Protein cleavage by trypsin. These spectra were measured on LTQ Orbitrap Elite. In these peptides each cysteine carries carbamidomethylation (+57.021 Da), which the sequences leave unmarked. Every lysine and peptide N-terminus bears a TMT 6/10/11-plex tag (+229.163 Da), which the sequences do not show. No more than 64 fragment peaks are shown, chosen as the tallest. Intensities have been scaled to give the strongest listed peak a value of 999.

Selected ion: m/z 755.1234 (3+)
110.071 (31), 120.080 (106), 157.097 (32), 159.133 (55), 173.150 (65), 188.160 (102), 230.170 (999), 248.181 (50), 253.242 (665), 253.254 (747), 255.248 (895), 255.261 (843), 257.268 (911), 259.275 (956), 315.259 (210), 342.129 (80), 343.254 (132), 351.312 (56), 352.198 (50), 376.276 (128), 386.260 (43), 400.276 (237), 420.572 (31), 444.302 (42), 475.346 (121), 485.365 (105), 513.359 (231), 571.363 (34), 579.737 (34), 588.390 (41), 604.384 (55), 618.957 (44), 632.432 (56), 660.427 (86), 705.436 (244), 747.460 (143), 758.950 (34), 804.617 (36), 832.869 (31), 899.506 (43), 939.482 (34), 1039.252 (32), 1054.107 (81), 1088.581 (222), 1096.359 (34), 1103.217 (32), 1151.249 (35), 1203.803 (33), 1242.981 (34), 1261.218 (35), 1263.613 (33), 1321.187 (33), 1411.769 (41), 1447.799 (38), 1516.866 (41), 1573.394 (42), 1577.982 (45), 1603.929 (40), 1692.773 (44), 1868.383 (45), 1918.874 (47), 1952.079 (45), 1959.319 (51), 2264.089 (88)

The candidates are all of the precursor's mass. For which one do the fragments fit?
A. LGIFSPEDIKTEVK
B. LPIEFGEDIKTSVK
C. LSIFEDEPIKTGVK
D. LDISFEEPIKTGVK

Candidate A, LGIFSPEDIKTEVK.

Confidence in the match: 0.99
Identified fragments:
  230.170 intact tag
  705.436 y4
  400.276 b2
  513.359 b3
  1088.581 b8
  315.259 a1
  747.460 b5
  343.254 b1
  376.276 y1
  475.346 y2
  120.080 immonium F
  485.365 a3
  660.427 b4
  342.129 PED internal
  632.432 a4
  604.384 y3
  588.390 y6 2+
  1603.929 y10
  758.950 y9 2+